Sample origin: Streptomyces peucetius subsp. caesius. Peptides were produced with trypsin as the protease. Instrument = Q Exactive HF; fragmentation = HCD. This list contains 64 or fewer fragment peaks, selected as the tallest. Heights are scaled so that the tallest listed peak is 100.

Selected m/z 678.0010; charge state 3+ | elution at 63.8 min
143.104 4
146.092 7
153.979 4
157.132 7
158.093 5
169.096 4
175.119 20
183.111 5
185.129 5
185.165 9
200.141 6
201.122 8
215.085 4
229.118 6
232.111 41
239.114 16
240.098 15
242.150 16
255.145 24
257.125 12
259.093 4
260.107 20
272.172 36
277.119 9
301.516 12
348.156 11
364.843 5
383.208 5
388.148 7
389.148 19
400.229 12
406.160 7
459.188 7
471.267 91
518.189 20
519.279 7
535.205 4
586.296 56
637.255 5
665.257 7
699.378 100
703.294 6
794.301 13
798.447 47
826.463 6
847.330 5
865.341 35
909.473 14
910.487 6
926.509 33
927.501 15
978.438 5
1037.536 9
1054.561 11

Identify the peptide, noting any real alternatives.
#1 C[+57.0215]VEEFEALQQVLDAQPR (almost certain)

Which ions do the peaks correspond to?
175.119 (y1), 272.172 (y2), 400.229 (y3), 471.267 (y4), 586.296 (y5), 699.378 (y6), 798.447 (y7), 926.509 (y8), 1054.561 (y9), 260.107 (b2), 389.148 (b3), 518.189 (b4), 665.257 (b5), 794.301 (b6), 865.341 (b7), 978.438 (b8), 158.093 (y1-NH3), 255.145 (y2-NH3), 383.208 (y3-NH3), 909.473 (y8-NH3), 1037.536 (y9-NH3), 519.279 (y9-NH3++), 847.330 (b7-H2O), 232.111 (a2), 157.132 (int. AL-CO), 185.129 (int. AL), 201.122 (int. VE-CO), 229.118 (int. VE), 242.150 (int. LQ), 257.125 (int. QQ), 259.093 (int. EE), 277.119 (int. EF), 348.156 (int. FEA), 388.148 (int. EEF-H2O), 406.160 (int. EEF), 535.205 (int. EEFE)

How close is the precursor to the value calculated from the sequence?
Since the calculated m/z is 677.9983, the error works out to +3.9 ppm.

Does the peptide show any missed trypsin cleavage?
It has none.

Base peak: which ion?
m/z 699.378 = y6; the last 6 residues (LDAQPR), charge 1+.